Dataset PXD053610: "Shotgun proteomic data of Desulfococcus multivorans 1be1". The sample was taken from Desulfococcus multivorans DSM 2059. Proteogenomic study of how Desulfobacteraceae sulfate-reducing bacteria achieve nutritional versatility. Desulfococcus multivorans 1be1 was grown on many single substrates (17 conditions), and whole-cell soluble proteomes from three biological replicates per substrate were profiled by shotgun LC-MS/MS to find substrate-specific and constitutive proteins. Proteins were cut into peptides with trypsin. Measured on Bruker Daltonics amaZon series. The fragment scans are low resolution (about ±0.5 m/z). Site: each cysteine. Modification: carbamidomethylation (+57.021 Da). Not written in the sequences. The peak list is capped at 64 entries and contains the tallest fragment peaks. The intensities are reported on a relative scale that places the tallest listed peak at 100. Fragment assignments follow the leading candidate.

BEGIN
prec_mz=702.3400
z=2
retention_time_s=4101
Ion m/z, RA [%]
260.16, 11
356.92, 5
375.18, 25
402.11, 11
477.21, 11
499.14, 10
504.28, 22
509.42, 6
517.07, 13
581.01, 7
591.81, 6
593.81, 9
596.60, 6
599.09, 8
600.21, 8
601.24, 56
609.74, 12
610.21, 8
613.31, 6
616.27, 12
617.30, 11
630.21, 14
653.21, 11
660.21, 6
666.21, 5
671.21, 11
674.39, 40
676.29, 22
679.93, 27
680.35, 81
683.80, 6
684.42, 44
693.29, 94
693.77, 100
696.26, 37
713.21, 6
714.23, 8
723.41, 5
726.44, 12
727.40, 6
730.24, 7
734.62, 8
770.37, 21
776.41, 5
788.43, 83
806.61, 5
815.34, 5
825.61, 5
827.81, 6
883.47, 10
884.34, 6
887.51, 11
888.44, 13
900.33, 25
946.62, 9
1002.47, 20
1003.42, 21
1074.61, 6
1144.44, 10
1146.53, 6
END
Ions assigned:
  260.16 y2 +LK
  375.18 y3 +D
  504.28 y4 +E
  617.30 y5 +I
  674.39 y6 +G
  788.43 y7 +N
  887.51 y8 +V
  1002.47 y9 +D
  609.74 y11++ +NT
  402.11 b4
  517.07 b5 +D
  616.27 b6 +V
  730.24 b7 +N
  900.33 b9 +GI
  1144.44 b11 +ED
  770.37 y7-H2O
  499.14 b5-H2O
  713.21 b7-NH3
  693.77 p-H2O++
Peptide: ADNTDVNGIEDLK, probability 0.99
Molecular formula: C57H94N16O25; Precursor error: +5.6 ppm; Bond coverage: 9 of 12; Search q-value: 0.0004; From protein: ABC-type transporter, periplasmic subunit family 3 (dsmv_1917, S7VAV6); Taxon: Desulfococcus multivorans; Observed mass: 1402.665 Da